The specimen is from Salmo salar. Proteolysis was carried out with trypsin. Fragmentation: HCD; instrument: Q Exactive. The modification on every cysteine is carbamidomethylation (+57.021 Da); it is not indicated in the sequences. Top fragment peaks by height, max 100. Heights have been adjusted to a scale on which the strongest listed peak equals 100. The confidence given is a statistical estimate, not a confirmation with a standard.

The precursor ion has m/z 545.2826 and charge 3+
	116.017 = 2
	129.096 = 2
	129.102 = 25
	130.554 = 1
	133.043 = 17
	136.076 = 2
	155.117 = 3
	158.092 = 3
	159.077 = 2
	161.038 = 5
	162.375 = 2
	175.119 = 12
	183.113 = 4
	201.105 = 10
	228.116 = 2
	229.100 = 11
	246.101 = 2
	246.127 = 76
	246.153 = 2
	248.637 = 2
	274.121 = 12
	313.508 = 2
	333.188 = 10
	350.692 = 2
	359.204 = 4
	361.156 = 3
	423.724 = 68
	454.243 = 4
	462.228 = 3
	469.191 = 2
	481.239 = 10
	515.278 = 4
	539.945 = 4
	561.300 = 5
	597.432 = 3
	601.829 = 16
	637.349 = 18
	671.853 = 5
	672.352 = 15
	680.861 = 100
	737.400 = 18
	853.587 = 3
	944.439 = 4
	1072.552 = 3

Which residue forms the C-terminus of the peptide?
Arginine [R].

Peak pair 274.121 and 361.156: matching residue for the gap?
The separation is 87.035, consistent with serine (S) at residue mass 87.032.

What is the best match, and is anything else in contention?
CLSALKDERVEASR, probability 0.99

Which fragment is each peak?
- 133.043: a1
- 158.092: y1-NH3
- 159.077: internal SA
- 175.119: y1
- 246.127: a2
- 274.121: b2
- 333.188: y3
- 350.692: y6-NH3++
- 359.204: y6++
- 361.156: b3
- 423.724: y7++
- 454.243: y12+++
- 462.228: y4
- 481.239: y8++
- 561.300: y5
- 601.829: y10++
- 637.349: y11++
- 671.853: y12-H2O++
- 672.352: y12-NH3++
- 680.861: y12++
- 737.400: y13++
- 944.439: y8-NH3
- 1072.552: y9-NH3